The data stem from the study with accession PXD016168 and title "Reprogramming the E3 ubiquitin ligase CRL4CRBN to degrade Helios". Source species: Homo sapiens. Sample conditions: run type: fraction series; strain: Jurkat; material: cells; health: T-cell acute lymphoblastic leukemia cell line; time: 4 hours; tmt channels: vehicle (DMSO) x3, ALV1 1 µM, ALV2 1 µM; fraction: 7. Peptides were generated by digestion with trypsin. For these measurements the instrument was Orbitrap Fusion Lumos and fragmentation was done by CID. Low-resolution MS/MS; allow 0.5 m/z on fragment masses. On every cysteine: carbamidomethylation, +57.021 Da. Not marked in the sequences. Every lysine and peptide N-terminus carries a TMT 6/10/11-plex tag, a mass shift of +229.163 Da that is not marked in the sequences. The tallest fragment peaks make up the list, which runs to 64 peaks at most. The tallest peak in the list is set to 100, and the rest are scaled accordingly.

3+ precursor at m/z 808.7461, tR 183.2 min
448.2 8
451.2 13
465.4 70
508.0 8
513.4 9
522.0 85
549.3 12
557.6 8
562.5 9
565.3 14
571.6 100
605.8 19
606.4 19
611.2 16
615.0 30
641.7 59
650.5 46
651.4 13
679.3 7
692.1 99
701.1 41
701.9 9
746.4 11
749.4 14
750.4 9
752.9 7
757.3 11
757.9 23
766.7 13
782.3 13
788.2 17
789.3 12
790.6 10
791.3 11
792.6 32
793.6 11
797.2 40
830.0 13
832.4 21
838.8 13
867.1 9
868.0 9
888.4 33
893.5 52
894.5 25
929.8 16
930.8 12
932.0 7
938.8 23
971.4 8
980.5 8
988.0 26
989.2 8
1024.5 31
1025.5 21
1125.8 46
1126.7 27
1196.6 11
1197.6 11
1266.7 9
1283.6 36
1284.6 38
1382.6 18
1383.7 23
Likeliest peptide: YGDLNHLVSATMSGVTTCLR (99%)
Elemental formula: C100[13C]4H171N28[15N]O33S2; Monoisotopic mass: 2423.2140 Da; Precursor error: +1.0 ppm; Intensity explained: 63%; Bonds covered: 13 of 19; Observed mass: 2423.216 Da; Order not fixed by the main ion series: Y1-G2, L4-N5, A10-T11, S13-G14, C18-R20
Ion assignments: b8^2+ at 571.6; y13^2+ at 692.1; b7^2+ at 522.0; b6^2+ at 465.4; y8 at 893.5; y5 or b10^2+ at 650.5; b19^2+ or y10 at 1125.8; b11^2+ at 701.1; y12 at 1283.6; b15^2+ at 888.4; b5 at 792.6; y9 at 1024.5; b9^2+ at 615.0; y18^2+ at 988.0; y8 M+1 at 894.5; b16^2+ at 938.8; y9 M+1 at 1025.5; y13 at 1382.6; b6 or b16-H2O^2+ at 929.8; y6 at 749.4; b3 at 565.3; b14^2+ at 838.8; b12^2+ at 766.7; y4 at 549.3; b5 M+1 at 793.6; y11 at 1196.6; y6 M+1 at 750.4; y3 at 448.2